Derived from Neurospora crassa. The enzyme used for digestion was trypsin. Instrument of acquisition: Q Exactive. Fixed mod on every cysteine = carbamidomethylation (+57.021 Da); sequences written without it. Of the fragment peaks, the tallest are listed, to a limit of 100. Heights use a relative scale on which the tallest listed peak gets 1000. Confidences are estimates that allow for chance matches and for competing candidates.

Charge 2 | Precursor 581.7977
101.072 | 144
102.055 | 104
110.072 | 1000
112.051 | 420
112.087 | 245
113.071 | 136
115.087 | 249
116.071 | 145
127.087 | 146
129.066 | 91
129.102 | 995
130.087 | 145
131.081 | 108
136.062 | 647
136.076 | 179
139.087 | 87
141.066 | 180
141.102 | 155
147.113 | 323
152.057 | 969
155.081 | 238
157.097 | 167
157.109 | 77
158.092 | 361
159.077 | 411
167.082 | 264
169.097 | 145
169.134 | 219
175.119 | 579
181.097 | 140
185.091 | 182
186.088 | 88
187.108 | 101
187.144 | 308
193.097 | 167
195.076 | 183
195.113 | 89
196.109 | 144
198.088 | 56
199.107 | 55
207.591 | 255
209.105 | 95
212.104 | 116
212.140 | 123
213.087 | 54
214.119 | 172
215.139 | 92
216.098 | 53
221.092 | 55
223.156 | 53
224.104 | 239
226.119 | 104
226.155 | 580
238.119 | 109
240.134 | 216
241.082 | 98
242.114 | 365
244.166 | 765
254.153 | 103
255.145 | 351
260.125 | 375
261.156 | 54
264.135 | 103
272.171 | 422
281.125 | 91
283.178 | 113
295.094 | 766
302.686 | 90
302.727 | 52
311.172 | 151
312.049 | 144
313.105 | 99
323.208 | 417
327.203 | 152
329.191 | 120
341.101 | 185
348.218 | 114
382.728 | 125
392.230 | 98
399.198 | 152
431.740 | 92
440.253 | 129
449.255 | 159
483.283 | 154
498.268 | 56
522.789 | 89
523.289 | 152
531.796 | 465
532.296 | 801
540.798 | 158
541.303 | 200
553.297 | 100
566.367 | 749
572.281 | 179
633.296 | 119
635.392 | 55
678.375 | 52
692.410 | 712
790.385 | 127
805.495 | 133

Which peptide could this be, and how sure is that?
1) TGTIGS[Phospho]PPKPK (secure)

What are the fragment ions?
y1-H2O+ 129.10 | y2+ 244.17 | y5+ 566.37 | y7-H3PO4+ 692.41 | y2-H2O+ 226.16 | b2+ 159.08 | b3+ 260.13 | b3-H2O+ 242.11 | y1+ 147.11 | b2-H2O+ 141.07 | y1-NH3+ 130.09 | y8-H3PO4+ 805.50 | y7+ 790.39 | a2+ 131.08 | y6-H3PO4+ 635.39